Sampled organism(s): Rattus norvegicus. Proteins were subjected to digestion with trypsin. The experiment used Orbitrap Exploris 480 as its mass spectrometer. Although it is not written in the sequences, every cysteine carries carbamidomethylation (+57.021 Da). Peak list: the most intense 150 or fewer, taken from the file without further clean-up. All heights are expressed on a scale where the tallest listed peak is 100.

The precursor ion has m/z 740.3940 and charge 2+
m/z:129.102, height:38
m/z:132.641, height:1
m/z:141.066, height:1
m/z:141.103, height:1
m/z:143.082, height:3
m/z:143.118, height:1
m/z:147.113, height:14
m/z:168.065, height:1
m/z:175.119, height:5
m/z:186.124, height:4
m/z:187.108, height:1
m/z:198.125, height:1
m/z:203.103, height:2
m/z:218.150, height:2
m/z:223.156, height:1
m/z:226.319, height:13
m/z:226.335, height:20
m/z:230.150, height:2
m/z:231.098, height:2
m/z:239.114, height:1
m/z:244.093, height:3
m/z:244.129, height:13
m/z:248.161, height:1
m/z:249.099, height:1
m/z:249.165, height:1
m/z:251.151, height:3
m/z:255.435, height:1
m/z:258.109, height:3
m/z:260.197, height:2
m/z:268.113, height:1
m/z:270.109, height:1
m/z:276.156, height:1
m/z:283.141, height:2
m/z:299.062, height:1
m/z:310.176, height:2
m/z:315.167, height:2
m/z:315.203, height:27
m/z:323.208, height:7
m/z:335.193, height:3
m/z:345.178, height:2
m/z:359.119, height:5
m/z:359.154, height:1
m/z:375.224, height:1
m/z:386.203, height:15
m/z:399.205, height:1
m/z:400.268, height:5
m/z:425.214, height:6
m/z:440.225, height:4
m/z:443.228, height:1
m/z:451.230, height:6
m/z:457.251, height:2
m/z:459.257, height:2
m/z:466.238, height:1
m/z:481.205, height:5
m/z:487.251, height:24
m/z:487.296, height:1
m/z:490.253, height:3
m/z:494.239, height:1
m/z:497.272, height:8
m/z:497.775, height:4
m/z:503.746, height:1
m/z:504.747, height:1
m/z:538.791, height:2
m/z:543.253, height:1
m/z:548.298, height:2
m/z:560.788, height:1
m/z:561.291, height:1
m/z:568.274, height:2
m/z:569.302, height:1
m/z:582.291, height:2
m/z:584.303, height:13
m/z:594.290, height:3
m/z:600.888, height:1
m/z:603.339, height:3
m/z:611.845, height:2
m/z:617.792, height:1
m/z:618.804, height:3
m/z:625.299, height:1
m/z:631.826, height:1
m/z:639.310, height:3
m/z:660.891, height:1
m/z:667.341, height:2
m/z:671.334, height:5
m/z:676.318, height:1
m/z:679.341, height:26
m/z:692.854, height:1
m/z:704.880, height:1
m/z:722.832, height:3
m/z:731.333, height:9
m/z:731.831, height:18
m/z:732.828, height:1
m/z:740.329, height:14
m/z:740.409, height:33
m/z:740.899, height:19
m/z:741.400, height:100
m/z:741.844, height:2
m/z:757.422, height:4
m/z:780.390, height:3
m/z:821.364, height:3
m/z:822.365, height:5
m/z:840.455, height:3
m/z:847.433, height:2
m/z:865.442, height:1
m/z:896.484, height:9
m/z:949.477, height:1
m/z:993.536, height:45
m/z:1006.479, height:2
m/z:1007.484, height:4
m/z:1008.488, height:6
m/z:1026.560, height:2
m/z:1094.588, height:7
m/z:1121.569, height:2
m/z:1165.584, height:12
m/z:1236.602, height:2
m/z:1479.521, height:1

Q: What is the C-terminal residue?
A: That is lysine (K).

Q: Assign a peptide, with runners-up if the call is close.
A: AAN(deam)KTPPKSPGDPAK (high)

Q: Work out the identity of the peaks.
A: 993.536 b10, 129.102 y1-H2O, 315.203 y3, 487.251 b5, 386.203 b4, 147.113 y1, 584.303 b6, 1165.584 b12, 896.484 b9, 497.272 b10++, 323.208 internal-PPK, 1094.588 y11, 671.334 y7, 497.775 b10++ isotope, 143.082 b2, 258.109 b3, 611.845 y12++, 345.178 internal-N(deam)KT, 218.150 y2, 582.291 internal-PKSPGD, 459.257 a5, 315.167 internal-AN(deam)K, 667.341 b14++, 538.791 y11-H2O++, 270.109 internal-PGD, 631.826 b13++, 704.880 y14++

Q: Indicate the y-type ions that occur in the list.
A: y1, y2, y3, y7, y11, y12 and y14.

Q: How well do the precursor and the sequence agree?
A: Referenced to the computed m/z of 740.3937, the error is +0.4 ppm.

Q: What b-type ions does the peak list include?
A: b2, b3, b4, b5, b6, b9, b10, b12, b13 and b14.